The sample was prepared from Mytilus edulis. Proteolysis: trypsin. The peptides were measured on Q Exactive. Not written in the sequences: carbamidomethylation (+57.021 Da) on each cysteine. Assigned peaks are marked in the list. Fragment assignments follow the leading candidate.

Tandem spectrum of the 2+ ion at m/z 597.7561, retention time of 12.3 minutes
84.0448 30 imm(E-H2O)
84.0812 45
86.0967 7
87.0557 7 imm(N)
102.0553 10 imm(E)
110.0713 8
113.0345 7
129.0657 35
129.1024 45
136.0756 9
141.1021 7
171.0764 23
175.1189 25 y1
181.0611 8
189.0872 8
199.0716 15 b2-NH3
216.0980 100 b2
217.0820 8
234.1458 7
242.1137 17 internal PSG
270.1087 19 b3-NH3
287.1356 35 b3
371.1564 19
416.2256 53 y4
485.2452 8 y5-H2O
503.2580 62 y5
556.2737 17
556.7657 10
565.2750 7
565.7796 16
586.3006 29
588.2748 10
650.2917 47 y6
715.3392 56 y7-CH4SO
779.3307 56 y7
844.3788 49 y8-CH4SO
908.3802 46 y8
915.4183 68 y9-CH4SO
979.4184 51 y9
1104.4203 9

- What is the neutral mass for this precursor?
  1193.498 Da, found by subtracting 1.00728 from the m/z and multiplying the difference by 2.

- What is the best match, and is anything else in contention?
    TNAEEM(ox)SPSGR: very strong

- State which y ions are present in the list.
  y1, y4, y5, y6, y7, y8 and y9.

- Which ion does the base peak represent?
  m/z 216.0980, ion b2, the first 2 residues (TN), charge 1+.